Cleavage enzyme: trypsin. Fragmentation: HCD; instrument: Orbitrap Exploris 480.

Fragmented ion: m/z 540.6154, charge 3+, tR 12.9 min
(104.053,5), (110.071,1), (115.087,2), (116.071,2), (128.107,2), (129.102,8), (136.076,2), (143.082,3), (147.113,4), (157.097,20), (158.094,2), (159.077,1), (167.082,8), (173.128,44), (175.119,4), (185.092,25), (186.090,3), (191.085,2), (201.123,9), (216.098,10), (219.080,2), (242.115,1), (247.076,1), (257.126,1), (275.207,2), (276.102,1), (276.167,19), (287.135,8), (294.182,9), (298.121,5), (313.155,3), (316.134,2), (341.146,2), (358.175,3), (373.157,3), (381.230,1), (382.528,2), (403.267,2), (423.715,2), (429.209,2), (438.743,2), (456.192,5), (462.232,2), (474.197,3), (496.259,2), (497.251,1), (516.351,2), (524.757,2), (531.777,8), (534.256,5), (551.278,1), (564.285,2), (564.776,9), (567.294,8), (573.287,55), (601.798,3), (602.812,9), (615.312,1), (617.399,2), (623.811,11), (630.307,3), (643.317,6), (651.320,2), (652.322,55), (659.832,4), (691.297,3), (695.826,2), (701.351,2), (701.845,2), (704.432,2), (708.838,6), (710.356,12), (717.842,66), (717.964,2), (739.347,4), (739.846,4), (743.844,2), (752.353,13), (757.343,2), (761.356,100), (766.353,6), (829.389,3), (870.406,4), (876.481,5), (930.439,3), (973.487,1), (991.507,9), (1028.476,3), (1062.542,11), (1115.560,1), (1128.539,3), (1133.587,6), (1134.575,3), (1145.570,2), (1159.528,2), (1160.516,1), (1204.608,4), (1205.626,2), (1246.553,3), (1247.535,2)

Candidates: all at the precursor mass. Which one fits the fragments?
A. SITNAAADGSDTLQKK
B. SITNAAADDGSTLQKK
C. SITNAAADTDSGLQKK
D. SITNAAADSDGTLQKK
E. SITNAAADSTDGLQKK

Best fit: B
b and y ion matches: 18 for A, 20 for B, 17 for C, 18 for D and 17 for E.

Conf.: 99%
Interpreted peaks:
| m/z | ion |
|---|---|
| 147.113 | y1 +K |
| 275.207 | y2 +K |
| 403.267 | y3 +Q |
| 516.351 | y4 +L |
| 617.399 | y5 +T |
| 704.432 | y6 +S |
| 381.230 | y7^2 +G |
| 876.481 | y8 +D |
| 438.743 | y8^2 |
| 991.507 | y9 +D |
| 496.259 | y9^2 |
| 1062.542 | y10 +A |
| 531.777 | y10^2 |
| 1133.587 | y11 +A |
| 567.294 | y11^2 |
| 1204.608 | y12 +A |
| 602.812 | y12^2 |
| 659.832 | y13^2 +N |
| 710.356 | y14^2 +T |
| 201.123 | b2 +SI |
| 129.102 | y1-H2O |
| 973.487 | y9-H2O |
| 1115.560 | y11-H2O |
| 651.320 | y13-NH3^2 |
| 701.351 | y14-H2O^2 |
| 701.845 | y14-NH3^2 |
| 173.128 | a2 |
| 257.126 | internal-NAA |
| 287.135 | internal-TNA |
| 358.175 | internal-TNAA |